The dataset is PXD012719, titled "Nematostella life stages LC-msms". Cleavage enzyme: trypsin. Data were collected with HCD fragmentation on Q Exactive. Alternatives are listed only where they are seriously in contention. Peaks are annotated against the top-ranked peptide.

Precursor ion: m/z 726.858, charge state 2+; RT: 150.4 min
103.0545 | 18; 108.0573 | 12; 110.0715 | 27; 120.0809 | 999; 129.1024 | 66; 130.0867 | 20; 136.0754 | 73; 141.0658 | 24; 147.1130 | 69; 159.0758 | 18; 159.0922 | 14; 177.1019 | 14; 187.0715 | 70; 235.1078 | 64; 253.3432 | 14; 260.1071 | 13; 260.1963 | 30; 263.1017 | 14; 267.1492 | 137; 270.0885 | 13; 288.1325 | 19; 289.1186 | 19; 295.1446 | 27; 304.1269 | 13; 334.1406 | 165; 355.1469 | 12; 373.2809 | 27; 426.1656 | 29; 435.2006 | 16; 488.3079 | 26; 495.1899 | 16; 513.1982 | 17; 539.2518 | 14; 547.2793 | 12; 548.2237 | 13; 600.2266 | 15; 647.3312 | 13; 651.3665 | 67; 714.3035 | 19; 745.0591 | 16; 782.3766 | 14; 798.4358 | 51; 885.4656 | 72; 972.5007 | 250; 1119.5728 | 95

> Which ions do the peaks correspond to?
147.1130 (y(1)); 260.1963 (y(2)); 373.2809 (y(3)); 488.3079 (y(4)); 651.3665 (y(5)); 798.4358 (y(6)); 885.4656 (y(7)); 972.5007 (y(8)); 1119.5728 (y(9)); 187.0715 (b(2)); 334.1406 (b(3)); 129.1024 (y(1)-H2O); 130.0867 (y(1)-NH3); 159.0758 (a(2)); 235.1078 (int FS); 263.1017 (int DF); 267.1492 (int FF-CO); 295.1446 (int FF); 426.1656 (int FYD); 513.1982 (int SFYD); 539.2518 (int FYDL); 120.0809 (immonium F); 136.0754 (immonium Y)

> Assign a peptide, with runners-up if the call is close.
#1 ADFFSSFYDLLK, 0.99

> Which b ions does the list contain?
b2 and b3.

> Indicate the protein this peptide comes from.
Poly(A) polymerase (NEMVEDRAFT_v1g178614, A7RJ31), residues 123 to 134 (shared; other genes: 1).

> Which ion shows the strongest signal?
The annotation at m/z 120.0809 is immonium F, which stands for the immonium ion of phenylalanine.